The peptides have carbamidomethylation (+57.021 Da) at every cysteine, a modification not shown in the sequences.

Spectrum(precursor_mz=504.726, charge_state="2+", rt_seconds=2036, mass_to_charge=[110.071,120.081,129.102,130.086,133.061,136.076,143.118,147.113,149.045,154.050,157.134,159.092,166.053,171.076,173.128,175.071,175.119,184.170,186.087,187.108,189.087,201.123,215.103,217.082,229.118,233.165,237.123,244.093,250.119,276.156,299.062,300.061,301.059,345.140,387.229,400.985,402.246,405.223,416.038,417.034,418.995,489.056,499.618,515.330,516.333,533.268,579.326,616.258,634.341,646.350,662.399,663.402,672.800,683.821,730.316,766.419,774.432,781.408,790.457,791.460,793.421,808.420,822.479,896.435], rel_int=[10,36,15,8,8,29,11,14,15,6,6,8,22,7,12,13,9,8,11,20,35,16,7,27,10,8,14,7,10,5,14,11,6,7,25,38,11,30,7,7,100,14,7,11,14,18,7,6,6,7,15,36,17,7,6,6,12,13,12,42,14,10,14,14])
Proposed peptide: unassigned
Observed mass: 1007.437 Da

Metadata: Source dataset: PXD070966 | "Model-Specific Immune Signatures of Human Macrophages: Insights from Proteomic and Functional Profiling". Taxonomy: Homo sapiens. Experimental condition: material: PBMC-derived macrophages; treatment: IFN-gamma; dose: 10 ng/mL; time: 48 h; medium: RPMI-1640 with 5% human serum and M-CSF. Cleavage enzyme: trypsin. The instrument in this experiment was Orbitrap Exploris 480; ions were fragmented by HCD.